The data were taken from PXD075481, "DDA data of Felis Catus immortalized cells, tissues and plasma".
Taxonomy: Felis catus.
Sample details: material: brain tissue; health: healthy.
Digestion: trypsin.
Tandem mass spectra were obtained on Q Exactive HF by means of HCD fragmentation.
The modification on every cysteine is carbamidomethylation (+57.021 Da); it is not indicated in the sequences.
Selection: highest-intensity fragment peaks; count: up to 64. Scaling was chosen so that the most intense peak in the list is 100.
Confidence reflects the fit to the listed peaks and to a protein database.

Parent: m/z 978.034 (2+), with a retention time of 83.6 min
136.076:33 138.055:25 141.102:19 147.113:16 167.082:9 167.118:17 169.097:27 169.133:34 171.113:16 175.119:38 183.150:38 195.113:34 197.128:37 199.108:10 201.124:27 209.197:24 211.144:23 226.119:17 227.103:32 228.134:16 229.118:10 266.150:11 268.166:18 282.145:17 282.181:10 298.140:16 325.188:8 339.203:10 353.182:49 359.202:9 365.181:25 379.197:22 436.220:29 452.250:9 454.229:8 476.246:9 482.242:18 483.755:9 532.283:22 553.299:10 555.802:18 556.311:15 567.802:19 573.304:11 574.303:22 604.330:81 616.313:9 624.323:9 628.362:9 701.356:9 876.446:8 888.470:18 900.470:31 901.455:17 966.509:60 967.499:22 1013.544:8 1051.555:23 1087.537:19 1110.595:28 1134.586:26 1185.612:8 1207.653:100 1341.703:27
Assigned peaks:
mz,ion
175.119,y(1)
359.202,y(3)
1087.537,y(10)
282.145,b(3)
454.229,b(5)
553.299,b(6)
365.181,b(4)-H2O
436.220,b(5)-H2O
Hits:
* [Gln->pyro-Glu]-QVATAVTTLVEAAETQPSR (moderate, 65%)
* APLGARTHRPRDHDLSR (very low, 10%)